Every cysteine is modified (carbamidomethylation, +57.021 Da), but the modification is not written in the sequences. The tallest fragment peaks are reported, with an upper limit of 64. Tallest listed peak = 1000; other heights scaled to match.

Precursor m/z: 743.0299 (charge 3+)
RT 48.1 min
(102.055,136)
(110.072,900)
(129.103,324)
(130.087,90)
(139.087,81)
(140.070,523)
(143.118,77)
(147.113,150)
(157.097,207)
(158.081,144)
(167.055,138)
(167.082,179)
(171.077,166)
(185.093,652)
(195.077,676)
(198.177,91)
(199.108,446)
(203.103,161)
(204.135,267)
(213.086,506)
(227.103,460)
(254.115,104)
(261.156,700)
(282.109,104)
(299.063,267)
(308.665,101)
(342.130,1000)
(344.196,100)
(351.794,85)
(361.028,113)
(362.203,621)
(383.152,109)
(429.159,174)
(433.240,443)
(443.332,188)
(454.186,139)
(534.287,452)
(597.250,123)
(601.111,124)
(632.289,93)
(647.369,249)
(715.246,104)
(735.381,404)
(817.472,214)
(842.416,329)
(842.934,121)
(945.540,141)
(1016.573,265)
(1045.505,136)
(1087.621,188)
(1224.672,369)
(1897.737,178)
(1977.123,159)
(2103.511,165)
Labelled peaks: int(PED) (342.13), immonium H (110.07), y3 (261.16), int(SP) (185.09), y4 (362.20), b2-H2O (213.09), int(PE) (227.10), y6 (534.29), int(PE-CO) (199.11), y5 (433.24), y16^2 (735.38), y13 (1224.67), y18^2 (842.42), y1-H2O (129.10), y2 (204.14), y11 (1016.57), y7 (647.37), y9 (817.47), int(VG) (157.10), y12 (1087.62), int(SP-H2O) (167.08), int(SPED) (429.16), a2 (203.10), y1 (147.11), y10 (945.54), a1 (102.06), b12-H2O^2 (597.25), int(GGMH) (383.15), y4-H2O (344.20), y1-NH3 (130.09)
Best match: ETSPEDVGGMHAAQGILTATGGK 0.99
Modifications: none; Chemical formula: C92H151N27O35S; Precursor error: +4.1 ppm; Cleavages seen: 14 of 22; Neutral mass: 2226.068 Da; Residues whose order the peaks leave open: E1-E5, D6-V7, G8-M10, G15-I16

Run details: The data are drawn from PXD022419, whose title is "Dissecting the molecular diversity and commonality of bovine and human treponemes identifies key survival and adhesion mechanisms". The proteins had been digested by trypsin. Source instrument: Q Exactive.